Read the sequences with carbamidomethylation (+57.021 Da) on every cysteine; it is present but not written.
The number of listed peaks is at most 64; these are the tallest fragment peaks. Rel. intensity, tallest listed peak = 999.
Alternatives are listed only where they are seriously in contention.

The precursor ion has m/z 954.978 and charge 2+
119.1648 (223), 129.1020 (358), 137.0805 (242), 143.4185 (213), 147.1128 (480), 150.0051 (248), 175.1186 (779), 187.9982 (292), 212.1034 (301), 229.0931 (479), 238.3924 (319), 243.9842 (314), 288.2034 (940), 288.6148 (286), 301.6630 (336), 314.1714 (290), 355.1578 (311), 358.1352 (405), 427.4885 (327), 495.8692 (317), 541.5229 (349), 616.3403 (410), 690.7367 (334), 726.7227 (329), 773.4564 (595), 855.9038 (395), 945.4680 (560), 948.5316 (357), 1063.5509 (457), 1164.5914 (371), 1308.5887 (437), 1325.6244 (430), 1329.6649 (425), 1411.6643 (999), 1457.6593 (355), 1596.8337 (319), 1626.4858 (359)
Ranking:
1) VVDALSCTDFGKDINVR, probability 0.99
Molecular formula: C81H133N23O28S; Monoisotopic mass: 1907.9411 Da; Bonds covered: 8 of 16; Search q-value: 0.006; Source protein: Asparagine--tRNA ligase (asnS, A0A2M8TUD0); Location: 24-40; Observed mass: 1907.941 Da
Peak annotations: y12 (1411.6643) | y1 (175.1186) | y9 (1063.5509) | y5 (616.3403) | y15(2+) (855.9038) | y10 (1164.5914) | y8 (948.5316) | b3 (314.1714)

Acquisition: Species: Prevotella intermedia ATCC 25611 = DSM 20706. Peptides were generated by digestion with trypsin. Spectra from Orbitrap Fusion Lumos.